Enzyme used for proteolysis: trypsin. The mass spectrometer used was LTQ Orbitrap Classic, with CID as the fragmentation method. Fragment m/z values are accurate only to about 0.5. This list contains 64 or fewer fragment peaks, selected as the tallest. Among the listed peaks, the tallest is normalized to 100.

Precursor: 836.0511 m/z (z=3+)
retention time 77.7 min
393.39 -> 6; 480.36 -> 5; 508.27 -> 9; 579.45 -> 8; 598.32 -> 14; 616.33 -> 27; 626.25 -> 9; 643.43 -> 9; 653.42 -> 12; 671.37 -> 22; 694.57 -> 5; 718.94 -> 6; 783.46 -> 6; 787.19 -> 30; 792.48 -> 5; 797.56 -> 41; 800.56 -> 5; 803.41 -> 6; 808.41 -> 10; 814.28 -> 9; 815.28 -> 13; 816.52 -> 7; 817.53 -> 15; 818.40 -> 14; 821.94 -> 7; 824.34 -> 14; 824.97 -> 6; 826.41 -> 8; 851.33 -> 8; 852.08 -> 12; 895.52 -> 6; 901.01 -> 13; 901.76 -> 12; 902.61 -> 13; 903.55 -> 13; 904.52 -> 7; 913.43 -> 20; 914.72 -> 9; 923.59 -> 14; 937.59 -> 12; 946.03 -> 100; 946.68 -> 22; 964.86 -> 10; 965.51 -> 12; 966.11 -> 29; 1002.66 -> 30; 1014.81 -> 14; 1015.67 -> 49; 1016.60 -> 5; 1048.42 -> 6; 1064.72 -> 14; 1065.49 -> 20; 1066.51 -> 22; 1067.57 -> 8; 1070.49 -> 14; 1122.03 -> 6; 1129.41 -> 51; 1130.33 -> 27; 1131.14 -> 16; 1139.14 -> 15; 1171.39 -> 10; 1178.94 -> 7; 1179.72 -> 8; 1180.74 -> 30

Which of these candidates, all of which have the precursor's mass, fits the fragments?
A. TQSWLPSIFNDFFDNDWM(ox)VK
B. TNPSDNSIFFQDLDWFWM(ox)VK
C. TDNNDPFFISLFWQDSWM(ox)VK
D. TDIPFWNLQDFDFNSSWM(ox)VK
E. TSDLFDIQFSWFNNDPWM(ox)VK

A
Matched b and y ions: 13 for A, 3 for B, 4 for C, 5 for D and 5 for E.

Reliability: high
Peak assignments: 393.39 is y3+; 598.32 is b5-H2O+; 616.33 is b5+; 718.94 is b12++; 792.48 is b13++; 797.56 is y12++; 800.56 is b7+; 808.41 is y6+; 895.52 is b8-H2O+; 913.43 is b8+; 923.59 is y7+; 946.03 is y15++; 964.86 is b16++; 1002.66 is y16++; 1070.49 is y8+; 1122.03 is b18-H2O++; 1139.14 is y18++; 1180.74 is b19++